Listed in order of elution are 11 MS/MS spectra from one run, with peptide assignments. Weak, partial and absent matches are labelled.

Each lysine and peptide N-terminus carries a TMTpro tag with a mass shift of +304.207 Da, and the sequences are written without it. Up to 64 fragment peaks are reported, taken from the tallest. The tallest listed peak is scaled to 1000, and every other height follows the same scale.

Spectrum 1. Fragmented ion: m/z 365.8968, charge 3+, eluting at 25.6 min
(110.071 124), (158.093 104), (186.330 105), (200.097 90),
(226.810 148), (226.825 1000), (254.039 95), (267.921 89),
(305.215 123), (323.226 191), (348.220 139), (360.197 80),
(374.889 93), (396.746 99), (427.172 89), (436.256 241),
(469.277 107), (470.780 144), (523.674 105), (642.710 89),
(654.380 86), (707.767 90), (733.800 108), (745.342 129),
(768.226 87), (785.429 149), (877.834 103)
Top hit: unidentified
Observed mass: 1094.669 Da

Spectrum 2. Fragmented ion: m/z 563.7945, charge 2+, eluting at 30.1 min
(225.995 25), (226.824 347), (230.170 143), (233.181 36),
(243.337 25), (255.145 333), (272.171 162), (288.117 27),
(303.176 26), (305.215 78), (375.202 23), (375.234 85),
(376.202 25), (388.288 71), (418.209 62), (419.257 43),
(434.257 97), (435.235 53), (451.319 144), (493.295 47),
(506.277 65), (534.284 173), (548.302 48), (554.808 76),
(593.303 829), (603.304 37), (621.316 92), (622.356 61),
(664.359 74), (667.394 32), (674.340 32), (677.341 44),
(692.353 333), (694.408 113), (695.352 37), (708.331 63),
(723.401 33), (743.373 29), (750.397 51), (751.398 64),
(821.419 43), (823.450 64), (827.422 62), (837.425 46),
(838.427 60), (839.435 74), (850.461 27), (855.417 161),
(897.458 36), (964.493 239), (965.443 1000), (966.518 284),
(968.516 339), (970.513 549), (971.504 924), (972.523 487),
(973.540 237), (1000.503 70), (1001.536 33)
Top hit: NDSAYPR
How sure: good, 85%
Alternatives: something else, speculative, 15%
Calculated monoisotopic mass: 1125.5739 Da | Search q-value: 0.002 | Protein: Uncharacterized protein (Bd1904, Q6MLV0) | Organism: Bdellovibrio bacteriovorus | Observed mass: 1125.574 Da
Peak assignments: 255.145 is y2-NH3; 272.171 is y2; 305.215 is intact tag; 418.209 is y3-NH3; 419.257 is b1; 435.235 is y3; 506.277 is y4; 534.284 is b2; 593.303 is y5; 603.304 is b3-H2O; 621.316 is b3; 664.359 is a4; 674.340 is b4-H2O; 692.353 is b4; 708.331 is y6; 827.422 is a5; 855.417 is b5

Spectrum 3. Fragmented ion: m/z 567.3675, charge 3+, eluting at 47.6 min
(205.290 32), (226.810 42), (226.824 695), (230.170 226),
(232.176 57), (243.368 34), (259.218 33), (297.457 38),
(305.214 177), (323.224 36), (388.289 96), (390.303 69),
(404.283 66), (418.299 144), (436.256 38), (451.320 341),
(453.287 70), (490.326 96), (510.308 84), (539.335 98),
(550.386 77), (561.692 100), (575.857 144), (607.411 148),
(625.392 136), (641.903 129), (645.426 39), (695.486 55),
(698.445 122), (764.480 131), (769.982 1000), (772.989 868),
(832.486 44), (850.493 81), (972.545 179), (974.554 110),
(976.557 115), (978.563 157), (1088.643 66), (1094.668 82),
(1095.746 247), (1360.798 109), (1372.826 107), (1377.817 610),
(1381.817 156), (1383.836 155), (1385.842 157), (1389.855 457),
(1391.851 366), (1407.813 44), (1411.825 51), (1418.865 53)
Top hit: LKENGVK
How sure: fair, 75%
Alternatives: IKENGVK, speculative, 15%
Observed mass: 1699.081 Da
Peak assignments, taking the likeliest candidate: 305.214 is intact tag; 390.303 is a1; 418.299 is b1; 451.320 is y1; 490.326 is b3++; 550.386 is y2; 561.692 is parent-NH3+++; 575.857 is b5++; 607.411 is y3; 625.392 is b6++; 641.903 is y6++; 832.486 is y5-H2O; 850.493 is y5

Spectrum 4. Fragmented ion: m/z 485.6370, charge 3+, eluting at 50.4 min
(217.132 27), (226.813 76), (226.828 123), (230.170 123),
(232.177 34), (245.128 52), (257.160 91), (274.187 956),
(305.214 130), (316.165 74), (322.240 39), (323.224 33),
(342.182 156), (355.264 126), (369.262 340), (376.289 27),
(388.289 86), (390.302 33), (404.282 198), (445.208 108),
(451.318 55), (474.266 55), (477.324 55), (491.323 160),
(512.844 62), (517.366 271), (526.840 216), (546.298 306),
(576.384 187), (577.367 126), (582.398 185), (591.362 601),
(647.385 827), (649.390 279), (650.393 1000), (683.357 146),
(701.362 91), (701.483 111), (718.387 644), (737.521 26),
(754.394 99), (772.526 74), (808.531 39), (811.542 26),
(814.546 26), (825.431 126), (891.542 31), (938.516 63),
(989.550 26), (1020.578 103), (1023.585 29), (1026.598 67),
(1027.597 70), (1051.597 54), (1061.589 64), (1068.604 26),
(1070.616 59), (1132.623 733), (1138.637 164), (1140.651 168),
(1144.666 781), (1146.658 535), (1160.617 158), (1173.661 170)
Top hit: no reliable match
Observed mass: 1453.889 Da
Some peaks fit a peptide that may have been co-isolated: VIIAAHGNSLR/3 at m/z 485.63, with 517.366 is b2; 546.298 is y5; 683.357 is y6; 701.483 is b4; 754.394 is y7; 772.526 is b5; 825.431 is y8; 938.516 is y9; 1051.597 is y10

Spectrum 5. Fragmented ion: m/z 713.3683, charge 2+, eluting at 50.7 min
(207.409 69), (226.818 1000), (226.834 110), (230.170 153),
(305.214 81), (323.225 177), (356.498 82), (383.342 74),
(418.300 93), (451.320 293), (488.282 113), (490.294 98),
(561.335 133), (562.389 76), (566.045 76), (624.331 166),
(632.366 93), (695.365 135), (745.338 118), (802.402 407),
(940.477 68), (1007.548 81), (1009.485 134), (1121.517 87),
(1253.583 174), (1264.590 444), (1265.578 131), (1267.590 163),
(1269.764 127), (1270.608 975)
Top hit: GFDANEAIER
How sure: fair, 80%
Alternatives: something else, speculative, 20%
Observed mass: 1424.722 Da
Peak assignments: 305.214 is intact tag; 488.282 is y4; 624.331 is b3; 695.365 is b4; 802.402 is y7; 1009.485 is b7

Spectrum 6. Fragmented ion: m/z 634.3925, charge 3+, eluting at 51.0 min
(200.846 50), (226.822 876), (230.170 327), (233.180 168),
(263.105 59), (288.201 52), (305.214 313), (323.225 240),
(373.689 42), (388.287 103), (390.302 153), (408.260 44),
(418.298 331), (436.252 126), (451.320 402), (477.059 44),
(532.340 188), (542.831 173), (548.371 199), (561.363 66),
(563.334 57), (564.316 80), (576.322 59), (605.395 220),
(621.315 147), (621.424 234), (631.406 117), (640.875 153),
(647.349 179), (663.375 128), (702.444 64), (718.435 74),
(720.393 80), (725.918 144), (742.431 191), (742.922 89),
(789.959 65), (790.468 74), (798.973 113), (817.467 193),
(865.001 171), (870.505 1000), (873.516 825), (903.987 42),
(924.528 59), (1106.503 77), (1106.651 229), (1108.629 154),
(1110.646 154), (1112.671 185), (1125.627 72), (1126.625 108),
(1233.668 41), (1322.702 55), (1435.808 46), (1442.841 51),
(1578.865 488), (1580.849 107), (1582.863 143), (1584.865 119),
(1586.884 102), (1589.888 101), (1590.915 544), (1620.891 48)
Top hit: LNSKNDGLK
How sure: speculative, 35%
Alternatives: something else, fair, 65%
Observed mass: 1900.156 Da
Peak assignments: 305.214 is intact tag; 390.302 is a1; 418.298 is b1; 451.320 is y1; 532.340 is b2; 621.424 is y3; 640.875 is b6++; 718.435 is y4-H2O; 725.918 is b8++; 742.431 is y8++

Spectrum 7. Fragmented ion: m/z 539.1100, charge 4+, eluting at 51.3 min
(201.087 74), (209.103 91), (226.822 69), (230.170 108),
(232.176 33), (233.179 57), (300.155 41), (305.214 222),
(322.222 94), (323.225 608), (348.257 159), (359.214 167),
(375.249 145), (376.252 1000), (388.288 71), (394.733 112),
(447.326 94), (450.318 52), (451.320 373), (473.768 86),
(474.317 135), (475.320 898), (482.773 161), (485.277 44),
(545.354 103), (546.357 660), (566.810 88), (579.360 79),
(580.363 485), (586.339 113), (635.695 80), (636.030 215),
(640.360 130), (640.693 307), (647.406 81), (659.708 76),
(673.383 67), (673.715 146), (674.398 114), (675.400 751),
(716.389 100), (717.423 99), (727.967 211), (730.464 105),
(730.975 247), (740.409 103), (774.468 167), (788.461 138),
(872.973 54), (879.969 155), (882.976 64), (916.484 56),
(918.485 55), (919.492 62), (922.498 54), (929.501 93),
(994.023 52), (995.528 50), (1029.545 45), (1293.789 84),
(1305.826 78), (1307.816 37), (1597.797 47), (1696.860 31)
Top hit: no reliable match
Observed mass: 2152.411 Da

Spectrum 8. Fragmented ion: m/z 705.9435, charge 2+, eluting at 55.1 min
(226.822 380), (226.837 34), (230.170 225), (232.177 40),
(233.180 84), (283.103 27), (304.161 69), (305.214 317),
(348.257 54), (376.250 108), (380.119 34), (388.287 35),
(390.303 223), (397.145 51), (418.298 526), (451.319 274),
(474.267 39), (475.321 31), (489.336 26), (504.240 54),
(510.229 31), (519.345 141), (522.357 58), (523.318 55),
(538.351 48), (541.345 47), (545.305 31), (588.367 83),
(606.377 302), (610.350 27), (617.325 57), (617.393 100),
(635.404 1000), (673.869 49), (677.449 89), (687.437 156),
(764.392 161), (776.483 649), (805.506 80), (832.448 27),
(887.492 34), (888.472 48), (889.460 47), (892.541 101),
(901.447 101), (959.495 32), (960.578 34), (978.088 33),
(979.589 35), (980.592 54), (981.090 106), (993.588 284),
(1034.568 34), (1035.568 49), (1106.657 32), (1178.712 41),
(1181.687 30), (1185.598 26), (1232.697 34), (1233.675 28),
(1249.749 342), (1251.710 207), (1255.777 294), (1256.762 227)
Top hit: ITSVAPSK
How sure: good, 85%
Alternatives: something else, speculative, 15%
Calculated monoisotopic mass: 1409.8739 Da | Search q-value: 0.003 | Protein: YCE I like family protein (Bd2001, Q6MLK7) | Organism: Bdellovibrio bacteriovorus | Observed mass: 1409.872 Da
Peak assignments: 305.214 is intact tag; 390.303 is a1; 418.298 is b1; 451.319 is y1; 519.345 is b2; 538.351 is y2; 588.367 is b3-H2O; 606.377 is b3; 617.393 is y3-H2O; 635.404 is y3; 687.437 is b4-H2O; 776.483 is b5; 805.506 is y5; 892.541 is y6; 993.588 is y7

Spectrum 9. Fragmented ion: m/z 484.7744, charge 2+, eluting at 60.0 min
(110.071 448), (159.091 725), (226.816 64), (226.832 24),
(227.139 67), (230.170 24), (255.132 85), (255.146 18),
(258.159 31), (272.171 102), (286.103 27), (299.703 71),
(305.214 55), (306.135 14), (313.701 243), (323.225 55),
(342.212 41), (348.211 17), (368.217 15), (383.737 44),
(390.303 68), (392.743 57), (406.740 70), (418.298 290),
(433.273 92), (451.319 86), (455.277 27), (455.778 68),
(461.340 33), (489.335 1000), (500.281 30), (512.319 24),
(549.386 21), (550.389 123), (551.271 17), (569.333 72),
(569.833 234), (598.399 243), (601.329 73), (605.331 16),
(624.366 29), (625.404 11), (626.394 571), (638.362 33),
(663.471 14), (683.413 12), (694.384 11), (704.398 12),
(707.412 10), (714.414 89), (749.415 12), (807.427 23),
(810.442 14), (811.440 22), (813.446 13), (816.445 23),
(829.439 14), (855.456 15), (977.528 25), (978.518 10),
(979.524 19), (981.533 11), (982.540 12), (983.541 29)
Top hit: unassigned
Observed mass: 967.534 Da

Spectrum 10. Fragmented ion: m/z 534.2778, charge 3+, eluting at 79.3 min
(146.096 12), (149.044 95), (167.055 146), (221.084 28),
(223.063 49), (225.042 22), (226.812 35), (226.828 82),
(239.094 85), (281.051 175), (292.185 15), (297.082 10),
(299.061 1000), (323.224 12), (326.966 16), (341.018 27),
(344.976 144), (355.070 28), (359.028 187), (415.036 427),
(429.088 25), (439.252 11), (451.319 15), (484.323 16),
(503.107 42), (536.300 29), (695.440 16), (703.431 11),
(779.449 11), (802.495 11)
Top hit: no reliable match
Observed mass: 1599.812 Da

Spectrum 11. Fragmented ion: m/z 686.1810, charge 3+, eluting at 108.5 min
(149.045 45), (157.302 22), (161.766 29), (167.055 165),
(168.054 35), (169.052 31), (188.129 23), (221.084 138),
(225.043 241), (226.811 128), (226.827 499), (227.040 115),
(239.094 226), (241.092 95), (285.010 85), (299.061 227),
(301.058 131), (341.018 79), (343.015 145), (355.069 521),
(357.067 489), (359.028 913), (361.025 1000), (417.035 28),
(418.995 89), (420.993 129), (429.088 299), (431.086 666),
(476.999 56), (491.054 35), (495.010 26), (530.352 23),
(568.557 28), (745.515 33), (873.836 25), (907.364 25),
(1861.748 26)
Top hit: none found
Observed mass: 2055.521 Da

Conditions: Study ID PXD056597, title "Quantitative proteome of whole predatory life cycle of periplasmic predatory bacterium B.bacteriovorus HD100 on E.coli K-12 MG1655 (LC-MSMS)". The sample analysed here came from Bdellovibrio bacteriovorus HD100. Sample conditions: strain: HD100 and K-12 MG1655; material: cell pellet; genotype: wild type; medium: Ca/HEPES buffer. The digesting enzyme was trypsin. Spectrometer: Orbitrap Fusion Lumos.